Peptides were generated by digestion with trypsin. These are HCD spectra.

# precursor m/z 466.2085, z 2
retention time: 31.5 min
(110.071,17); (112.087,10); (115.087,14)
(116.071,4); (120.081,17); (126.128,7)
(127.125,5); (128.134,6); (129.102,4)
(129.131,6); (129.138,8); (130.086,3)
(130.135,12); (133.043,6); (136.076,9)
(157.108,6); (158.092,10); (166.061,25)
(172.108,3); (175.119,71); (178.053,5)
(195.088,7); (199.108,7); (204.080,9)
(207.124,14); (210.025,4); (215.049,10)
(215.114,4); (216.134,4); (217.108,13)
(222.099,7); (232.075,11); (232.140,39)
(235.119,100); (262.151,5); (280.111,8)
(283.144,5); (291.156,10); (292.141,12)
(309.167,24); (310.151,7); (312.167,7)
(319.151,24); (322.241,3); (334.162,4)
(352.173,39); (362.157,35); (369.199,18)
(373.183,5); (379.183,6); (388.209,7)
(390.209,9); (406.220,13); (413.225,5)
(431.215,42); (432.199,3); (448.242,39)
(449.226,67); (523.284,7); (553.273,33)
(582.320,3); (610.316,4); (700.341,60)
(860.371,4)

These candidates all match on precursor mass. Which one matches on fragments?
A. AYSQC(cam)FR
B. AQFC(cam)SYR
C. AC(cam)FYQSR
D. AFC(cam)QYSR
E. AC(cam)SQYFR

C

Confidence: confident
Marked peaks:
- y1, 175.119
- y2, 262.151
- y3, 390.209
- y4, 553.273
- y5, 700.341
- y6, 860.371
- b2, 232.075
- y1-H2O, 157.108
- y1-NH3, 158.092
- y3-NH3, 373.183
- a2, 204.080
- imm. R-NH3, 112.087
- imm. F, 120.081
- imm. C(cam), 133.043
- imm. Y, 136.076